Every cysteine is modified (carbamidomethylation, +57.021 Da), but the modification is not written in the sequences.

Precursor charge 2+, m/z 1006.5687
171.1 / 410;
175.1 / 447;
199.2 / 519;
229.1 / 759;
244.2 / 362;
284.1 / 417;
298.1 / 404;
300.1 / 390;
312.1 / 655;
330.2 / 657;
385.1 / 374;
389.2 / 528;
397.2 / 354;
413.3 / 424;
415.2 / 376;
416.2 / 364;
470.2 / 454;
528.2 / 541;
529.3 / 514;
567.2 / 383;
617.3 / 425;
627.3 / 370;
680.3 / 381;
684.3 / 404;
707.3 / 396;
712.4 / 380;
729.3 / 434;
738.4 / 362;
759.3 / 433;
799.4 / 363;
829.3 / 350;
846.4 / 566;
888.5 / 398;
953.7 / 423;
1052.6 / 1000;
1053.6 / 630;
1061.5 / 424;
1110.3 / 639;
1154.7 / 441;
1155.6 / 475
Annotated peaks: 244.2 is y2 +PK | 528.2 is y6 | 712.4 is y8 +AL | 1053.6 is y11 +LDL | 1154.7 is y12 +T | 229.1 is b2 +VE | 330.2 is b3 +T | 617.3 is b6 +ISS | 312.1 is b3-H2O
Best candidate: VETISSGALTLDLALGGGLPK, highly likely, 90%
PTMs: none; Calculated monoisotopic mass: 2011.1201 Da; Bond coverage: 8 of 20; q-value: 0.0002; Species: Trichodesmium erythraeum

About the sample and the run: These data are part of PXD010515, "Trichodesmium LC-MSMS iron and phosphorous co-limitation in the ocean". The specimen is from Trichodesmium erythraeum IMS101. Experimental condition: strain: IMS101. Protease for the digest: trypsin. The mass spectrometer used for acquisition was Orbitrap Fusion. Low-resolution MS/MS; allow 0.5 m/z on fragment masses.